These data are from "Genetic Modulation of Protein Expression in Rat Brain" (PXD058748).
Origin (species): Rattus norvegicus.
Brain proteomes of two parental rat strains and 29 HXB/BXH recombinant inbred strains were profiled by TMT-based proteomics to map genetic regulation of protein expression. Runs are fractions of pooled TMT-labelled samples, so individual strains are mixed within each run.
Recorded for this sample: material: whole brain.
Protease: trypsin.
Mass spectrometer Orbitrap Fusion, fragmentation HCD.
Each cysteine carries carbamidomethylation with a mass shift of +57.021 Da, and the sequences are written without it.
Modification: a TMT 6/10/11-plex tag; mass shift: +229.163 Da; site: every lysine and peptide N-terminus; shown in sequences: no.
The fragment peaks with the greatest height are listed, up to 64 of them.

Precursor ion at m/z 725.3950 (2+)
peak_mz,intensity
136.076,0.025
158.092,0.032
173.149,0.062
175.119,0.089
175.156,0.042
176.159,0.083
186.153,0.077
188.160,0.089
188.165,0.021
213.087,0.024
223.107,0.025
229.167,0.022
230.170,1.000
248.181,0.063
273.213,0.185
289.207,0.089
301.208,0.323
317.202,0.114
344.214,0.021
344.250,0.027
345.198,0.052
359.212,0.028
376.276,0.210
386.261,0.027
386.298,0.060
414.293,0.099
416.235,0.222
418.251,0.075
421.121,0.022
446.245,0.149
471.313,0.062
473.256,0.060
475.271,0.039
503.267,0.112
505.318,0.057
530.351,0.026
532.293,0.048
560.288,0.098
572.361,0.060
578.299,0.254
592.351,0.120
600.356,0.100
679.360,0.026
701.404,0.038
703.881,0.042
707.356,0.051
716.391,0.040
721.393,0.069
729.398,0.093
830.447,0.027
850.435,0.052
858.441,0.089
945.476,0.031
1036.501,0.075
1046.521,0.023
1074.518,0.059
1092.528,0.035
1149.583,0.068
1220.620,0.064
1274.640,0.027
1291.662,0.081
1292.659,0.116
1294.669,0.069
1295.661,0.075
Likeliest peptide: ALGEEESEK
Chance of being right: 99%
Calculated mass: 1448.7764 Da | Mass error: -0.7 ppm | Explained intensity: 52% | Bond coverage: 8 of 8 | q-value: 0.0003 | Source protein: Zinc fingers and homeoboxes protein 2 (Zhx2, Q80VX4) | Protein positions: 736-744 | Order not shown by the fragments: none
Peak annotations:
230.170  cleaved tag
301.208  b(1)+
376.276  y(1)+
273.213  a(1)+
592.351  y(3)+
600.356  b(4)+
414.293  b(2)+
729.398  b(5)+
858.441  b(6)+
1036.501  y(7)+
721.393  y(4)+
1149.583  y(8)+
471.313  b(3)+
572.361  a(4)+
386.298  a(2)+
1074.518  b(8)+
505.318  y(2)+
850.435  y(5)+
716.391  precursor-H2O++
701.404  a(5)+
945.476  b(7)+
830.447  a(6)+
1046.521  a(8)+